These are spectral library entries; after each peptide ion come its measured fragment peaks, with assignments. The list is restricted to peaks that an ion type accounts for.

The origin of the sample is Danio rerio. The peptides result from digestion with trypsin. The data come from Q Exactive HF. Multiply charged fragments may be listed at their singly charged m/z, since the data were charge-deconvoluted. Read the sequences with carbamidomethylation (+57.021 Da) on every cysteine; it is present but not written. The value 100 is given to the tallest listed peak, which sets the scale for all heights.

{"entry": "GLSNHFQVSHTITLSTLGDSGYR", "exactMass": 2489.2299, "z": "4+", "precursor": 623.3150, "peak_list": {"86.097": [100, "immonium L/I"], "101.072": [6, "immonium Q"], "110.072": [15, "immonium H"], "120.081": [18, "immonium F"], "136.076": [18, "immonium Y"], "143.118": [7, "a2"], "158.093": [3, "y1-NH3"], "159.113": [6, "int(VS-CO)"], "171.113": [3, "b2"], "173.129": [7, "int(LS-CO)"], "175.119": [11, "y1"], "183.113": [3, "int(LS-H2O)"], "187.107": [2, "int(VS)"], "187.144": [8, "int(TI-CO)"], "197.128": [5, "int(TI-H2O)"], "201.123": [5, "int(LS)"], "215.140": [8, "int(TI)"], "228.135": [4, "int(QV)"], "240.134": [3, "b3-H2O"], "395.203": [5, "y3"], "482.235": [30, "y4"], "554.273": [2, "b10++"], "597.263": [10, "y5"], "654.282": [40, "y6"], "656.305": [4, "b6"], "661.333": [4, "b12++"], "767.361": [6, "y7"], "883.446": [2, "b8"], "1190.570": [11, "b11-H2O"], "1208.584": [21, "b11"], "1303.649": [11, "b12-H2O"], "1404.699": [29, "b13-H2O"], "1422.710": [12, "b13"], "1517.783": [5, "b14-H2O"], "1604.812": [4, "b15-H2O"]}}
How sure: 99%